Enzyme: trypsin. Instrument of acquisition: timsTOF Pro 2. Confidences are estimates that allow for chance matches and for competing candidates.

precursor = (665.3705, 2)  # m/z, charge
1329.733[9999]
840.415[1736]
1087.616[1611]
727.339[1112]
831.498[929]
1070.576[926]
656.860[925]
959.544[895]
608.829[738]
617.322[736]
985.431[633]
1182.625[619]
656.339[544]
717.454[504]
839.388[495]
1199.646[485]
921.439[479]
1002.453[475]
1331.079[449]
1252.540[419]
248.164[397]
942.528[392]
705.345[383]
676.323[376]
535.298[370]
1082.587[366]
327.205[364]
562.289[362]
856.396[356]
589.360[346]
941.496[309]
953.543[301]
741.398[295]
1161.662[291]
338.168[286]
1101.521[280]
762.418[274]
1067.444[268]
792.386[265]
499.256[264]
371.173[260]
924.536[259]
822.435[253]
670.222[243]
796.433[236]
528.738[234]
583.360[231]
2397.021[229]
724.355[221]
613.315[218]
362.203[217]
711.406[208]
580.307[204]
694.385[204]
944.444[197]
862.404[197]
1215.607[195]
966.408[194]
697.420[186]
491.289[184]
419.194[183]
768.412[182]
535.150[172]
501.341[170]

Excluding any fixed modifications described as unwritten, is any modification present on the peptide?
No, there is none to report.

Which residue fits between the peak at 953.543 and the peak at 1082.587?
A difference of 129.044 is observed; it matches glutamate (E), residue mass 129.043.

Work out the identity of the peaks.
248.16 y2, 589.36 y5, 717.45 y6, 831.50 y7, 959.54 y8, 1087.62 y9, 608.83 y10 2+, 499.26 b4, 741.40 b6, 953.54 b8, 1082.59 b9, 942.53 y8-NH3, 1070.58 y9-NH3, 535.30 y9-H2O 2+, 1199.65 y10-NH3, 724.36 b6-NH3, 822.44 b7-H2O, 656.86 p-NH3 2+

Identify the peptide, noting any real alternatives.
{"LEQQNKVLETK": "secure, 99%"}

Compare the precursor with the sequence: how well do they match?
-2.7 ppm, based on a calculated m/z of 665.3723.

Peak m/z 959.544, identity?
m/z 959.544: y8, the last 8 residues (QNKVLETK), charge 1+.